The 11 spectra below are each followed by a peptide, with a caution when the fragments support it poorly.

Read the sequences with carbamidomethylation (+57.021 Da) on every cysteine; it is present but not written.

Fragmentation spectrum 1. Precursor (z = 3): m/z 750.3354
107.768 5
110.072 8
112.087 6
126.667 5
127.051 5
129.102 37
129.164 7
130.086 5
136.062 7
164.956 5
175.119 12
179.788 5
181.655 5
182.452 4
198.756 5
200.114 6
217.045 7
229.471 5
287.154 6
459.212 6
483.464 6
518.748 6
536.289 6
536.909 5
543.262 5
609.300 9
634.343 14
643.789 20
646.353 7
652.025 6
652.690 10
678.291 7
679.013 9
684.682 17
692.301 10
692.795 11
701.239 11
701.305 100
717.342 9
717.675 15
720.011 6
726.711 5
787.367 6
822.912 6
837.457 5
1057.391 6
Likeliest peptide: no peptide assigned
Neutral mass: 2247.984 Da

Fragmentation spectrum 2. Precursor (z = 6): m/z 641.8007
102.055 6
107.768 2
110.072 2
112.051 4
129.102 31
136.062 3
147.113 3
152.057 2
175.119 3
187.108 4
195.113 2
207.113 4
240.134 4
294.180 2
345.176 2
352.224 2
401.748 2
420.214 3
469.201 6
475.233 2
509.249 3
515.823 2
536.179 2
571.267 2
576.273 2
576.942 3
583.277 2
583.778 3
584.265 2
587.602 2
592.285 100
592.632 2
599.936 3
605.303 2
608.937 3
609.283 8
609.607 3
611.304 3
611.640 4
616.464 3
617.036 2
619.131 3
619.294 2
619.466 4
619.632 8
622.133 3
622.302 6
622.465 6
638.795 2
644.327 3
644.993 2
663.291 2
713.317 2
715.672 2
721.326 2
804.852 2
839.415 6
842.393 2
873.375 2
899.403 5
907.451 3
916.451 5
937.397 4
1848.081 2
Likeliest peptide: unknown
Neutral mass: 3844.761 Da

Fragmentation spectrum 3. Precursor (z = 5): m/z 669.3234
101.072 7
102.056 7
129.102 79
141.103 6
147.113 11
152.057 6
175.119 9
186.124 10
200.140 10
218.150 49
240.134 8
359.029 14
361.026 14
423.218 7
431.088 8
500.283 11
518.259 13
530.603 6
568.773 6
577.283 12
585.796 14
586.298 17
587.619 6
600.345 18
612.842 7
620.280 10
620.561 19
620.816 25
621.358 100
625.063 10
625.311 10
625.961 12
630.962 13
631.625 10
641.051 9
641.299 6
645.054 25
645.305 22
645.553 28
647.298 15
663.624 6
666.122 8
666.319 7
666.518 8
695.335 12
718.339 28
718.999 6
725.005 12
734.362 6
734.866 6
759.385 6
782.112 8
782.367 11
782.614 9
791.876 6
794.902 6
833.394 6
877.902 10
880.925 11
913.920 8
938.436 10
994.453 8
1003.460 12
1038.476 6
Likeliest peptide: not identified
Neutral mass: 3341.581 Da

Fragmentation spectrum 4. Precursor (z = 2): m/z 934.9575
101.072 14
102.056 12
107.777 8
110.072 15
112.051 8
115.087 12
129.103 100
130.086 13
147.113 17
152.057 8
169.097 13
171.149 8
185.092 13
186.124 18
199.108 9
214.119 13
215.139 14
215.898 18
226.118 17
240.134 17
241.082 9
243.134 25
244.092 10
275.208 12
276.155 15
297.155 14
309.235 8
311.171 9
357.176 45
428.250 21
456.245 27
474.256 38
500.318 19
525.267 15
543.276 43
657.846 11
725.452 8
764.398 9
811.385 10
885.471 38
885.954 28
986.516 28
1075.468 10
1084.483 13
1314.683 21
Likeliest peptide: no peptide assigned
Neutral mass: 1867.900 Da

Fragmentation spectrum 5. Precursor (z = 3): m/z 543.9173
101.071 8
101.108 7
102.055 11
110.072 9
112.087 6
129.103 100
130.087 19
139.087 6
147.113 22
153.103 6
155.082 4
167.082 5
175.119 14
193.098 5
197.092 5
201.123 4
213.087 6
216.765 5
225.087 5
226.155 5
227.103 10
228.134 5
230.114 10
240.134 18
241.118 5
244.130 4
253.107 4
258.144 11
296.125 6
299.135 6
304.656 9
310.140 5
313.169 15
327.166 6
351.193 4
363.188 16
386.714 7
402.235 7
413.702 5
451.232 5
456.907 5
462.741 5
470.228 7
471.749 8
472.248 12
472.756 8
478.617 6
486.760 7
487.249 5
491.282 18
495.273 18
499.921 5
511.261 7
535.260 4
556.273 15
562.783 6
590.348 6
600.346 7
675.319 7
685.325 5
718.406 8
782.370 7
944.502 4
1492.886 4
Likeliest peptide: not identified
Neutral mass: 1628.730 Da

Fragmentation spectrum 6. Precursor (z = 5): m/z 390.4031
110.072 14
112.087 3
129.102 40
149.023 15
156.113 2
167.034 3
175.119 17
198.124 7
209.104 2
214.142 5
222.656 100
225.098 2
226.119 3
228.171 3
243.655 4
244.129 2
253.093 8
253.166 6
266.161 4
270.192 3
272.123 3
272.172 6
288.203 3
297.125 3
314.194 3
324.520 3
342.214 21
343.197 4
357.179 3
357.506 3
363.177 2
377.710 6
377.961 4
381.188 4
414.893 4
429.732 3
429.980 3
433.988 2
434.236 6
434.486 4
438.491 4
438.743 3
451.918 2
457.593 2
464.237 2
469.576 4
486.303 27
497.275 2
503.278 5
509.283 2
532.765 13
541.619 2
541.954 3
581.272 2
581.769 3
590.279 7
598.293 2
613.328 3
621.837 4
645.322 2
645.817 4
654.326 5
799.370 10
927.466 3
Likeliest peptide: unidentified
Neutral mass: 1946.979 Da

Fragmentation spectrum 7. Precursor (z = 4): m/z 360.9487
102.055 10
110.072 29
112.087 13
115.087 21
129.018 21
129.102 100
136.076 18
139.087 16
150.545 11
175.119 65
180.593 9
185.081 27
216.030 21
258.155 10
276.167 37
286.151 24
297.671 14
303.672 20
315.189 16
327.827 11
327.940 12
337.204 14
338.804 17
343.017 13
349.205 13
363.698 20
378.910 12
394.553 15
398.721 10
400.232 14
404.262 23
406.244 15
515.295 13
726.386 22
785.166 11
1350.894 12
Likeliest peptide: unknown
Neutral mass: 1439.766 Da

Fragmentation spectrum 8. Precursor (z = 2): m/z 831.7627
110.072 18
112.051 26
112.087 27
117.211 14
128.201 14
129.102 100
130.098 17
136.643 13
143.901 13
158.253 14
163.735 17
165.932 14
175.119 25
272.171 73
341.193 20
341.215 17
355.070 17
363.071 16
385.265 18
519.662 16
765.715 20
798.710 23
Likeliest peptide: unidentified
Neutral mass: 1661.511 Da

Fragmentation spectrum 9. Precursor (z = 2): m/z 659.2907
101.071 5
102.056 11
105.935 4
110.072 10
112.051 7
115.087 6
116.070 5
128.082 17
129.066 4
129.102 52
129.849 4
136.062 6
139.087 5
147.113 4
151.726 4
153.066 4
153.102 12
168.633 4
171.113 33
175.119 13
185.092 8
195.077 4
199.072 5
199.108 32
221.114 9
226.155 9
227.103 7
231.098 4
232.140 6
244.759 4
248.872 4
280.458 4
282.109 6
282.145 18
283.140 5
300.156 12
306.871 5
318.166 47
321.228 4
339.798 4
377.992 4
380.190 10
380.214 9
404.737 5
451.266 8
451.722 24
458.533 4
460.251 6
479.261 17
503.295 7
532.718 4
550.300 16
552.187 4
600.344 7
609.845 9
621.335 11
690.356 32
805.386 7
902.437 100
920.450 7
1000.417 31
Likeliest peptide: no reliable match
Neutral mass: 1316.567 Da

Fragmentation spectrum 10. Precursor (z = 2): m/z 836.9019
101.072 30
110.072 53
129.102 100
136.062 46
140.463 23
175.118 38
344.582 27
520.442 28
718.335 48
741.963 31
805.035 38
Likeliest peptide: not identified
Neutral mass: 1671.789 Da

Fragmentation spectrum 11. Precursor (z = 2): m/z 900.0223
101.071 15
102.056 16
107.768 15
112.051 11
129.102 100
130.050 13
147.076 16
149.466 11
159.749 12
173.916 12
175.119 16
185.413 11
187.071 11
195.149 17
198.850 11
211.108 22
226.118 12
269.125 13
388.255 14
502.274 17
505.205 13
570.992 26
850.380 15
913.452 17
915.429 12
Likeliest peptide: no peptide assigned
Neutral mass: 1798.030 Da

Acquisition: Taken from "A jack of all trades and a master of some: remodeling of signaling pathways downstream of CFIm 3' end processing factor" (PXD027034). In terms of species, the sample is from Homo sapiens. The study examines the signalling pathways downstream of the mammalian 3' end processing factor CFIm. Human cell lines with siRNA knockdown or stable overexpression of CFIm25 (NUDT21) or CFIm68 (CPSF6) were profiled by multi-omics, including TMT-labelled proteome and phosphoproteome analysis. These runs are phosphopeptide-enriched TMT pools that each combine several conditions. The experiment used Q Exactive HF as its mass spectrometer.